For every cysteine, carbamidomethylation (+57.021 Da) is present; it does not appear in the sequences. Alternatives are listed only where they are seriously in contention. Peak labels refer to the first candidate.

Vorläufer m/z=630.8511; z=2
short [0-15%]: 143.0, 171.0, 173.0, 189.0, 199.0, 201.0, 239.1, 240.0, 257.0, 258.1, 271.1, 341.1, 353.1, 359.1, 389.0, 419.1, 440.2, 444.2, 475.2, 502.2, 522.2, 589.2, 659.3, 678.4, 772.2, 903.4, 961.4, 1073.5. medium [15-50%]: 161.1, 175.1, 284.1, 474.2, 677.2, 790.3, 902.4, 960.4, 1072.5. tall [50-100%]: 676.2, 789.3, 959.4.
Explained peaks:
| m/z | ion |
|---|---|
| 175.1 | y1 +R |
| 474.2 | y3 +WL |
| 589.2 | y4 +D |
| 676.2 | y5 +S |
| 789.3 | y6 +L |
| 902.4 | y7 +L |
| 959.4 | y8 +G |
| 1072.5 | y9 +L |
| 189.0 | b2 +TS |
| 359.1 | b4 +LG |
| 271.1 | y2-17 |
| 659.3 | y5-17 |
| 772.2 | y6-17 |
| 171.0 | b2-18 |
| 284.1 | b3-18 |
| 341.1 | b4-18 |
| 161.1 | a2 |
| 444.2 | a5 |
| 475.2 | y3 13C |
| 677.2 | y5 13C |
| 790.3 | y6 13C |
| 903.4 | y7 13C |
| 960.4 | y8 13C |
| 1073.5 | y9 13C |
Top hit: TSLGLLSDWLR
Assignment confidence: confident, 99%
Formula: C57H93N15O17
Calculated monoisotopic mass: 1259.6874 Da
Intensity explained: 87%
Backbone bonds with an ion: 8 of 10
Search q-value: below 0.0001
Protein: Multisubunit sodium/proton antiporter, MrpE subunit (Tery_1616, Q115C9)
Species: Trichodesmium erythraeum

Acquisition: The sample was prepared from Trichodesmium erythraeum IMS101. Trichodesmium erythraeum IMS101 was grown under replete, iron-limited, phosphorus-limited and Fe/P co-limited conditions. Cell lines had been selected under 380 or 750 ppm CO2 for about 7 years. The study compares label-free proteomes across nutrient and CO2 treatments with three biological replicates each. Digestion protease: trypsin. Mass spectrometer: Orbitrap Fusion. Fragment tolerance: 0.5 m/z.